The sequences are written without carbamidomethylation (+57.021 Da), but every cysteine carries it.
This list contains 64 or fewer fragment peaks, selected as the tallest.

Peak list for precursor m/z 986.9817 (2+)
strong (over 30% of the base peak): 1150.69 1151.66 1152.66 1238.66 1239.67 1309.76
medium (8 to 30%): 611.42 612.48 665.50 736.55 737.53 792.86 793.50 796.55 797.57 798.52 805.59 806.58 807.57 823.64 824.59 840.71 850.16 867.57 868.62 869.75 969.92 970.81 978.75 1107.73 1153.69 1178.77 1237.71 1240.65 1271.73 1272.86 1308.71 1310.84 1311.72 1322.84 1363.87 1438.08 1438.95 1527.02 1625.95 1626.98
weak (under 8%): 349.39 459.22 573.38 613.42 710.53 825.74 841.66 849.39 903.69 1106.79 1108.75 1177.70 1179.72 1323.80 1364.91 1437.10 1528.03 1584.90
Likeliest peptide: LYIFQASPADAGQYVCR(me) [0.90]
PTMs: methylation on R17 | Chemical formula: C89H133N23O26S | Calculated monoisotopic mass: 1971.9513 Da | Precursor error: -1.2 ppm | Intensity explained: 23% | Bond coverage: 7 of 16 | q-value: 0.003 | From protein: Basement membrane-specific heparan sulfate proteoglycan core protein (HSPG2, P98160) | Precursor neutral mass: 1971.949 Da
Interpreted peaks: 349.39 = y2, 611.42 = y4, 796.55 = y6, 867.57 = y7, 1150.69 = y10, 1237.71 = y11, 1308.71 = y12, 665.50 = b5, 736.55 = b6, 823.64 = b7, 1106.79 = b10, 1177.70 = b11, 805.59 = b7-H2O, 806.58 = b7-NH3, 903.69 = b8-NH3, 807.57 = b7-NH3 iso1

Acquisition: Taxon: Homo sapiens. The digestion used trypsin. Ions fragmented via CID. MS2 resolution: low (0.5 m/z tolerance).